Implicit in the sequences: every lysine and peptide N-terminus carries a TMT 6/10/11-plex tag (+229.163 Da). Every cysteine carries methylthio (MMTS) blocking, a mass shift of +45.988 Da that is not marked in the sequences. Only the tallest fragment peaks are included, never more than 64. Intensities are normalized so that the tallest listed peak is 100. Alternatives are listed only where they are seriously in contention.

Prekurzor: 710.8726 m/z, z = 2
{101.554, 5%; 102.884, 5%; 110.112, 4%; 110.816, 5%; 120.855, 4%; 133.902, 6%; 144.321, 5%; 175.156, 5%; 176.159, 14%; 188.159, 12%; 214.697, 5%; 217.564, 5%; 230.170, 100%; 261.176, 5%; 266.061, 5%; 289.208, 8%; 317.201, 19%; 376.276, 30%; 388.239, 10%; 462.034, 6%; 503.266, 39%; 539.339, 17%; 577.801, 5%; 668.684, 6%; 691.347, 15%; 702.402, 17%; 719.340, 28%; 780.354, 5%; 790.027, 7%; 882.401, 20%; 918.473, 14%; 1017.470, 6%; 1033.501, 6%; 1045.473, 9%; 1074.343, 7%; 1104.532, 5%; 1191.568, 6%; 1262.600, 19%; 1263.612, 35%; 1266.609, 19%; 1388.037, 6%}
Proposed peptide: SADSEYYK, secure, 99%
Modified residues: only the fixed ones; Chemical formula: C58[13C]8H99N11[15N]2O21; Intensity explained: 62%; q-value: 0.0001; Source protein: Calsequestrin-2 (CASQ2, P31235); Protein's organism: Oryctolagus cuniculus; Order not shown by the fragments: S4-E5
Assignments:
230.170  intact tag
503.266  b3
376.276  y1
719.340  b5
882.401  b6
317.201  b1
539.339  y2
702.402  y3
691.347  a5
918.473  y5
388.239  b2
1045.473  b7
289.208  a1
1017.470  a7
1033.501  y6
1104.532  y7

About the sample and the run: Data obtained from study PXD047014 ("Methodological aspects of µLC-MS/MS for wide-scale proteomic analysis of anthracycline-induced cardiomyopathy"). The sample analysed here came from Oryctolagus cuniculus. The study tests whether microflow LC-MS/MS can replace nanoflow LC-MS/MS for deep TMT-based proteomics, applied to rabbit left ventricular myocardium from severe daunorubicin-induced cardiomyopathy. Three daunorubicin-treated and three saline control rabbits were TMT-labelled, pooled, and analysed after 1D or 2D (high-pH fractionation) separation. Conditions of this sample: strain: New Zealand White; material: left ventricular myocardium; tmt channels: daunorubicin-treated and saline control, 3 animals each. The digest was prepared with trypsin. Spectra were acquired by HCD fragmentation; the instrument was Q Exactive.